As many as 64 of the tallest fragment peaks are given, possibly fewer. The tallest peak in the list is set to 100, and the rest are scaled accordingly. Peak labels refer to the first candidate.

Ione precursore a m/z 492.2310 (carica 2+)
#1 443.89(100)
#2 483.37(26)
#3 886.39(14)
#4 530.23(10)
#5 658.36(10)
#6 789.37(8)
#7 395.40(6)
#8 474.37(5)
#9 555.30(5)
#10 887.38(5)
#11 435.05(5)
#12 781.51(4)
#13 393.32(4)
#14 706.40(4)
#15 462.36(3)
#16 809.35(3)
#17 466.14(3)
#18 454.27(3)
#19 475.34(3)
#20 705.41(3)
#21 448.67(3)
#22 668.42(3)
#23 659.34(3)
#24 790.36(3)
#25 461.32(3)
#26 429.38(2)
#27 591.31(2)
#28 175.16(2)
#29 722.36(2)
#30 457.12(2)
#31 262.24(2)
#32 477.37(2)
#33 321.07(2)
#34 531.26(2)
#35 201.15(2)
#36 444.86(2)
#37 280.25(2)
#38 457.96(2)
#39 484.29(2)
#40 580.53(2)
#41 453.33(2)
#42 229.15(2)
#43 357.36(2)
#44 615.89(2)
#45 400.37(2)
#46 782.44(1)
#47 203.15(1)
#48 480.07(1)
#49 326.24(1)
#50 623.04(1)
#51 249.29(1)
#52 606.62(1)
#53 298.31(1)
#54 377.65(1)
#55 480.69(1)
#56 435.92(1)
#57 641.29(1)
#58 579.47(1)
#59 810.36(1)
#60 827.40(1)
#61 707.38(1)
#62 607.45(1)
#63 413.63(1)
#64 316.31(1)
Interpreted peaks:
y1 +R 175.16
y2 +S 262.24
y3 +M 393.32
y4 +H 530.23
y5 +Q 658.36
y6 +M 789.37
y7 +P 886.39
y7++ 443.89
b4 454.27
b5 +H 591.31
b6 +M 722.36
b7 +S 809.35
parent-H2O++ 483.37
y4 M+1 531.26
y5 M+1 659.34
y6 M+1 790.36
b7 M+1 810.36
y7 M+1 887.38
Sequences that fit:
#1 PPMQHMSR (0.99)
Elemental formula: C40H66N14O11S2 | Calculated monoisotopic mass: 982.4477 Da | Bond coverage: 7 of 7 | Neutral mass: 982.447 Da | Residues whose order the peaks leave open: none

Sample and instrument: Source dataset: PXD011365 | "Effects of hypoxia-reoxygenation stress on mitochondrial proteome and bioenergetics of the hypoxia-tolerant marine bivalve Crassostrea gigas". Origin (species): Magallana gigas. Cleaved with trypsin. The peptide ions were fragmented by CID. Expect fragment mass errors of up to 0.5 m/z.